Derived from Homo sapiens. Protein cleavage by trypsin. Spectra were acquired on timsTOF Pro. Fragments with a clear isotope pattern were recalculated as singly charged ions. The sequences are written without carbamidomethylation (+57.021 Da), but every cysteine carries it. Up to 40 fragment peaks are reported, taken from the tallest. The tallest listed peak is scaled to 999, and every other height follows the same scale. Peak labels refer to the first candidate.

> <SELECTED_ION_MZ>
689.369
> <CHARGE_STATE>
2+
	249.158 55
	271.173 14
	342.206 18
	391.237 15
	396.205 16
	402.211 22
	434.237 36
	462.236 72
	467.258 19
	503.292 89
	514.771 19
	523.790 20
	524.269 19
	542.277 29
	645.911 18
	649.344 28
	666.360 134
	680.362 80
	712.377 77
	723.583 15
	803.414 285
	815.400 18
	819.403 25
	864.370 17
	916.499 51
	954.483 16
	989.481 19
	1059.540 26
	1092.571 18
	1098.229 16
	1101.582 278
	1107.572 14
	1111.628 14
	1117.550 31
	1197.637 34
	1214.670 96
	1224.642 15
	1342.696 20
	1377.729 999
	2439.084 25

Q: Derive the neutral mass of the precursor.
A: It comes to 1376.723 Da, via (m/z − 1.00728) × 2.

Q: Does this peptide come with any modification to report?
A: No, there is none to report.

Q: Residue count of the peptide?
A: Its length is 11 residues.

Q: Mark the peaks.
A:
ion	m/z
a2	249.158
y6(2+)	402.211
a4	434.237
b4	462.236
y4	503.292
y5	666.360
parent-H2O(2+)	680.362
b6	712.377
y6	803.414
y7	916.499
y9	1101.582
y10-NH3	1197.637
y10	1214.670
parent	1377.729

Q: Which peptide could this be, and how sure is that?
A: {"YLGQLHYLQSR": 0.99}

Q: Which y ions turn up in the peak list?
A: y4, y5, y6, y7, y9 and y10.

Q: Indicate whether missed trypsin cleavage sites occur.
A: There are none.

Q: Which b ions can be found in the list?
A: b4 and b6.

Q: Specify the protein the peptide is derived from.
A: Tyrosine-protein phosphatase non-receptor type 23 (PTPN23, Q9H3S7), residues 71 to 81.